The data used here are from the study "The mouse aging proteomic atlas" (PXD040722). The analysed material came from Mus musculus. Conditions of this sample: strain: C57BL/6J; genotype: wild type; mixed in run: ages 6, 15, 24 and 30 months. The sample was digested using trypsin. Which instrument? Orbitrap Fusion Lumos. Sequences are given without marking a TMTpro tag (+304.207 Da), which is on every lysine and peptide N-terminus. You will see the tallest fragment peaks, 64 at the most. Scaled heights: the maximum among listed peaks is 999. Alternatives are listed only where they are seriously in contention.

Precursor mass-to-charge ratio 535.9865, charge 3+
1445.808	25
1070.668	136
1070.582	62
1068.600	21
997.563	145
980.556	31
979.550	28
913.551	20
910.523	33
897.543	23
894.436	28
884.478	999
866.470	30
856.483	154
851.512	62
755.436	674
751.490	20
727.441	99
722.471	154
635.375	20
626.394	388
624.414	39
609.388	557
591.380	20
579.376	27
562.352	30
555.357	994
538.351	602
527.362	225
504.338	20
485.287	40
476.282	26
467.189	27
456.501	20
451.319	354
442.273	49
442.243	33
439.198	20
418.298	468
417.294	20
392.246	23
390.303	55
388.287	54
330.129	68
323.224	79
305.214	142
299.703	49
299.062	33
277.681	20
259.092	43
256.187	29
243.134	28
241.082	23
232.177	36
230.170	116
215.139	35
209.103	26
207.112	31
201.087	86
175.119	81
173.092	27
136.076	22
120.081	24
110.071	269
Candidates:
- LHAEELASK (0.99)
Modified residues: only the fixed ones
Chemical formula: C59[13C]14H122N14[15N]4O21
Calculated mass: 1604.9383 Da
Share of listed intensity explained: 84%
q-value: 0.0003
Taxon: Mus musculus
Measured neutral mass: 1604.938 Da
Annotated peaks: {"884.478": "b5", "555.357": "b2", "755.436": "b4", "538.351": "y2", "609.388": "y3", "418.298": "b1", "626.394": "b3", "451.319": "y1", "110.071": "immonium H", "527.362": "a2", "856.483": "a5", "722.471": "y4", "997.563": "b6", "305.214": "cleaved tag", "727.441": "a4", "201.087": "internal AE", "330.129": "internal AEE", "851.512": "y5", "390.303": "a1", "259.092": "internal EE", "215.139": "internal EL-CO", "980.556": "y6", "866.470": "b5-H2O", "979.550": "b6-H2O", "243.134": "internal EL", "467.189": "internal HAEE", "173.092": "internal AE-CO", "209.103": "internal HA", "241.082": "internal EE-H2O", "1068.600": "b7", "591.380": "y3-H2O"}